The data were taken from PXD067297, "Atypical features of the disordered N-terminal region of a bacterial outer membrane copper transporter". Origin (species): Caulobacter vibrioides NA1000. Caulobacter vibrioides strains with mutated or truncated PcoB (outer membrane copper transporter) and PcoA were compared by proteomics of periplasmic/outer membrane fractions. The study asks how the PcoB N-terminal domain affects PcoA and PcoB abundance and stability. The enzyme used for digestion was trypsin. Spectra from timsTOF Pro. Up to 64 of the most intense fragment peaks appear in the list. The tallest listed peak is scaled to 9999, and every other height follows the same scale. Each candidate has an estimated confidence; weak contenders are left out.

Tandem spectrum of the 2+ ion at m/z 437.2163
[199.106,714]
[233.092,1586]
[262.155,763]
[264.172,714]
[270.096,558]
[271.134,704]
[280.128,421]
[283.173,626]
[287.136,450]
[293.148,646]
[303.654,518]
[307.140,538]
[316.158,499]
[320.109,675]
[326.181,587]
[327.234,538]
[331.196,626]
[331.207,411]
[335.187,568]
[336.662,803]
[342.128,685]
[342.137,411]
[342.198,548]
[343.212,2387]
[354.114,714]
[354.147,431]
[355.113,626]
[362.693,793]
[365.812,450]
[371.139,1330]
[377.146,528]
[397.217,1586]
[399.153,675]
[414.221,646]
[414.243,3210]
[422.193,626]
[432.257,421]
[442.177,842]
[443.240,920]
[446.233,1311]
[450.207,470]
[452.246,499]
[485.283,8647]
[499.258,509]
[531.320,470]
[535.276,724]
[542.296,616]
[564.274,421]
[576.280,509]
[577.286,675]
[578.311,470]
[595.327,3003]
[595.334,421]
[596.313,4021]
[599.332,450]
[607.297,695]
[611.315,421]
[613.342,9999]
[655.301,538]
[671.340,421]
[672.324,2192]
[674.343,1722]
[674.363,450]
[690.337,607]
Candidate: EMQAAPAR, 0.99
Modifications: none; Formula: C35H60N12O12S; Theoretical neutral mass: 872.4174 Da; Intensity explained: 48%; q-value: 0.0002
Fragment annotation:
- 613.342: y6
- 485.283: y5
- 596.313: y6-NH3
- 414.243: y4
- 343.212: y3
- 233.092: a2
- 397.217: y4-NH3
- 371.139: b3-H2O
- 442.177: b4-H2O
- 326.181: y3-NH3